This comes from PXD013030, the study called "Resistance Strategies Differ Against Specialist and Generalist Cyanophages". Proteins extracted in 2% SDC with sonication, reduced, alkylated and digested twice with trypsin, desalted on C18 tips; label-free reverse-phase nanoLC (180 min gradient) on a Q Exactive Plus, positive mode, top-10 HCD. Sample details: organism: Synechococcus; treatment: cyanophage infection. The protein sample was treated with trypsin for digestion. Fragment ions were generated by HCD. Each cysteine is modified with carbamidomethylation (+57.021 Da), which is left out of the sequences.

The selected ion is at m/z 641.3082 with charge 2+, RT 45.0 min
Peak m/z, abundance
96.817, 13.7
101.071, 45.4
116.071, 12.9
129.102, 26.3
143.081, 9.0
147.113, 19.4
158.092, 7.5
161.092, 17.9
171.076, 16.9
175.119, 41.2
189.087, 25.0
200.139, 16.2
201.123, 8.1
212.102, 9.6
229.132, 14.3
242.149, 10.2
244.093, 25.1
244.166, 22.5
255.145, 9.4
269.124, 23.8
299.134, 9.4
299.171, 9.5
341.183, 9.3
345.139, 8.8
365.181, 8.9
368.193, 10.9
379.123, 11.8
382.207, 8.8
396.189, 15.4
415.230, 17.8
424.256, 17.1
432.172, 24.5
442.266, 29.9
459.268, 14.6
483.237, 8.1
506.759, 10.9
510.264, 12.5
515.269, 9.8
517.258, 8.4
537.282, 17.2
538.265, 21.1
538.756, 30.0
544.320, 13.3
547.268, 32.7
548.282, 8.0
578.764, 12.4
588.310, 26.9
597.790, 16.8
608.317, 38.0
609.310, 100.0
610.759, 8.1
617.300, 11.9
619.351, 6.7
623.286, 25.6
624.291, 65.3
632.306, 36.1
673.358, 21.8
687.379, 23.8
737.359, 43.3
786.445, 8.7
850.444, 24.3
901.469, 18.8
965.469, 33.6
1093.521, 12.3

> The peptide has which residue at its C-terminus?
Lysine, symbol K.

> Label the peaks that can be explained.
147.113 y1 +K; 537.282 y4 +SM[+15.9949]R; 608.317 y5 +A; 737.359 y6 +E; 850.444 y7 +L; 965.469 y8 +D; 483.237 y8 2+; 1093.521 y9 +Q; 547.268 y9 2+; 597.790 y10 2+ +T; 189.087 b2 +ST; 432.172 b4 +QD; 129.102 y1-H2O; 544.320 y5-CH4SO; 673.358 y6-CH4SO; 786.445 y7-CH4SO; 901.469 y8-CH4SO; 515.269 y9-CH4SO 2+; 538.265 y9-H2O 2+; 538.756 y9-NH3 2+; 171.076 b2-H2O; 299.134 b3-H2O; 161.092 a2; 609.310 prec-CH4SO 2+; 632.306 prec-H2O 2+; 345.139 int(TQD); 101.071 immonium Q

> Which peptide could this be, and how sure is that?
  STQDLEASM[+15.9949]RK (confidence 99%)

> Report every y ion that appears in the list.
y1, y4, y5, y6, y7, y8, y9 and y10.

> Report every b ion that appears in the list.
b2 and b4.

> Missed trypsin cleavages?
Missed after R10; count 1.